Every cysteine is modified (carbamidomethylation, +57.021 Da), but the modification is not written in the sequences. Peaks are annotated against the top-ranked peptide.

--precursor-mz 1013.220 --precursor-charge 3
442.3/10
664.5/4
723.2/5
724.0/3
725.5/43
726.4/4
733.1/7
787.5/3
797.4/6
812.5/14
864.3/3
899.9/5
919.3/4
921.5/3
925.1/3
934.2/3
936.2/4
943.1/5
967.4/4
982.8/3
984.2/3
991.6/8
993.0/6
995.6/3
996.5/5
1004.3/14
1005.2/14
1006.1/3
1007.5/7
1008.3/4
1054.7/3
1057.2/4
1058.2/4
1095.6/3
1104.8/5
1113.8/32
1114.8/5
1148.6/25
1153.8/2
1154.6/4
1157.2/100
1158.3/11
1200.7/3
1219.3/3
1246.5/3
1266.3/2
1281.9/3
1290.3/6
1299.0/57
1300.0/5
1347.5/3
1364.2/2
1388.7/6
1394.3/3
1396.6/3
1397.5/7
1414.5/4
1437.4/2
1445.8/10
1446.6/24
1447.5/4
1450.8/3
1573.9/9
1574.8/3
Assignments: 442.3 b(5) or y(4) | 725.5 y(7) | 726.4 y(7) isotope | 733.1 y(14)++ | 787.5 b(16)++ | 812.5 y(8) | 943.1 b(19)++ | 1054.7 y(10) | 1057.2 b(21)++ | 1113.8 b(22)++ | 1153.8 y(11) | 1157.2 b(23)++ | 1299.0 y(25)++ or b(26)++ | 1445.8 b(15) | 1446.6 b(29)++ | 1573.9 b(16) | 1574.8 b(16) isotope
First choice: ILTGGSVLESAGNFVQPTIVEISPDAPVVK
Confidence in the match: good, 90%
Modified residues: none
Formula: C137H225N33O44
Bond coverage: 8 of 29
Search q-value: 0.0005
Stretches of unproven order: I1-V15, P17-I19, P24-V29

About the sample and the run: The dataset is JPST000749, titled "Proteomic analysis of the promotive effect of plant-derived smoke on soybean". Experimental condition: organism: Glycine max (soybean). The proteins underwent trypsin digestion. MS/MS acquired on LTQ Orbitrap. Fragment tolerance: 0.5 m/z.